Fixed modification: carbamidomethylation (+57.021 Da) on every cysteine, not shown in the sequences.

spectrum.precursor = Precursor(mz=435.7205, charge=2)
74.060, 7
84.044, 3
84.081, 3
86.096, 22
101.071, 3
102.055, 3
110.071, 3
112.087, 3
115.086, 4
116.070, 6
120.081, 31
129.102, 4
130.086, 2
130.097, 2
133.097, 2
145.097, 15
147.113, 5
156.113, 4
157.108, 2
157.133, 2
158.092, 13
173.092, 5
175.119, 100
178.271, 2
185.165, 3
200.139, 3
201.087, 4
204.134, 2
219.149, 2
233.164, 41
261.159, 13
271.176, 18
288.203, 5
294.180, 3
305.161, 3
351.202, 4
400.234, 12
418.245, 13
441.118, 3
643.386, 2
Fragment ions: 74.060 is a1; 84.044 is E-H2O immonium; 84.081 is K-NH3 immonium; 102.055 is E immonium; 120.081 is F immonium; 129.102 is y1-H2O; 130.086 is y1-NH3; 145.097 is a2; 147.113 is y1; 173.092 is b2; 294.180 is y2; 351.202 is y3
Best match: TAEAFGFK (weak, 45%); something unlisted (weak, 55%)

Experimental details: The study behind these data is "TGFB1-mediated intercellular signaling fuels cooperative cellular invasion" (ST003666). Species: Homo sapiens. Recorded for this sample: material: conditioned medium; strain: follower subpopulation. Protease: trypsin. The peptide ions were fragmented by HCD; the mass spectrometer was Thermo Orbitrap Fusion Lumos Tribrid.